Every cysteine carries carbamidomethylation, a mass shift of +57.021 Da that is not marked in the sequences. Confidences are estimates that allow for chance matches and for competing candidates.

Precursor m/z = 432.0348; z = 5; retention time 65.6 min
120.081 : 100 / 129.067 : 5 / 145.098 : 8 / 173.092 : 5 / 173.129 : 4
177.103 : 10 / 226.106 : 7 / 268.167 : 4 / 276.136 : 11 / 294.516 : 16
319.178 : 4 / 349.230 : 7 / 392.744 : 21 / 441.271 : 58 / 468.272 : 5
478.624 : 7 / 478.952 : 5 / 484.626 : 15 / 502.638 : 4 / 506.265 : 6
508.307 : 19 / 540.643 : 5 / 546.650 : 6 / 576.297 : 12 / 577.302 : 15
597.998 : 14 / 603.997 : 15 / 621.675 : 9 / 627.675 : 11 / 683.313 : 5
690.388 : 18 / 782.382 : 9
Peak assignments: 349.230 [y_6++], 392.744 [y_7++ +S], 441.271 [y_8++ +P], 294.516 [y_8+++], 484.626 [y_13+++], 508.307 [y_14+++ +A], 546.650 [y_15+++ +D], 603.997 [y_17+++ +GD], 627.675 [y_18+++ +A], 129.067 [b_2 +AG], 276.136 [b_3 +F], 468.272 [y_4-NH3], 120.081 [imm F]
Peptide: AGFAGDDAPRAVFPSIVGRPR
Match probability: 0.90
Lower-ranked matches: none found
Calculated monoisotopic mass: 2155.1287 Da
Bond coverage: 9 of 20
Precursor neutral mass: 2155.138 Da
Order not shown by the fragments: A1-G2, G5-D6, P9-F13, I16-R21

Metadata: The study covers Anolis carolinensis and Pogona vitticeps. The protease used was trypsin. Fragment spectra were generated by HCD and measured on Orbitrap Exploris 480.